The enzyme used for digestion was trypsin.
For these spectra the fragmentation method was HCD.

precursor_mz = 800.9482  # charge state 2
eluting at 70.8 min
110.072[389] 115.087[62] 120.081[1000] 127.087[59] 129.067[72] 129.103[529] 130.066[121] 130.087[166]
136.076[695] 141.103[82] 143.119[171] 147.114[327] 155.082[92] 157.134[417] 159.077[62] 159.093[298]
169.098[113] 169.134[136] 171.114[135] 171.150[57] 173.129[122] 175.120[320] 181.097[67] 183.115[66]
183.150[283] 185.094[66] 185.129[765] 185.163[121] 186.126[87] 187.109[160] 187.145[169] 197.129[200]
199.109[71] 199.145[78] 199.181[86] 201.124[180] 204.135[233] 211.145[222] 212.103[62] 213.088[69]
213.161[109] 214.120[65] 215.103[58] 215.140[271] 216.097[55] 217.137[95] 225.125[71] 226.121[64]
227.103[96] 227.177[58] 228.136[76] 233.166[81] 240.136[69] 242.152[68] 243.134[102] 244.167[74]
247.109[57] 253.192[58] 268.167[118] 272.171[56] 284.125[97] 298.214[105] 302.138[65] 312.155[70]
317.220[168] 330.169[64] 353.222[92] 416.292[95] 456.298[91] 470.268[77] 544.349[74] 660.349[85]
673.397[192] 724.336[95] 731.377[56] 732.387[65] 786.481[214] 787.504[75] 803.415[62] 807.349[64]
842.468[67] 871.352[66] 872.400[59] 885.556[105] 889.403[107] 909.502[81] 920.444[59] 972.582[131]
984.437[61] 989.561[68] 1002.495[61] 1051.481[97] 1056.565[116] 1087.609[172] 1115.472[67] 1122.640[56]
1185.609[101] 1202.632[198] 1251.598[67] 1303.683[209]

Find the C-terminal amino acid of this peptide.
Lysine, i.e. K.

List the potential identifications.
1. IALTDN(deam)SVIEQVLGK 0.90

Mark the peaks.
129.103 -> y1-H2O; 130.087 -> y1-NH3; 147.114 -> y1; 157.134 -> a2; 185.129 -> b2; 186.126 -> y2-H2O; 187.109 -> y2-NH3; 204.135 -> y2; 284.125 -> int. N(deam)SV-H2O; 298.214 -> b3; 302.138 -> int. N(deam)SV; 312.155 -> int. LTD-H2O; 317.220 -> y3; 330.169 -> int. LTD; 416.292 -> y4; 544.349 -> y5; 673.397 -> y6; 786.481 -> y7; 885.556 -> y8; 972.582 -> y9; 1087.609 -> y10; 1185.609 -> b11; 1202.632 -> y11; 1303.683 -> y12

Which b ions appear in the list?
b2, b3 and b11.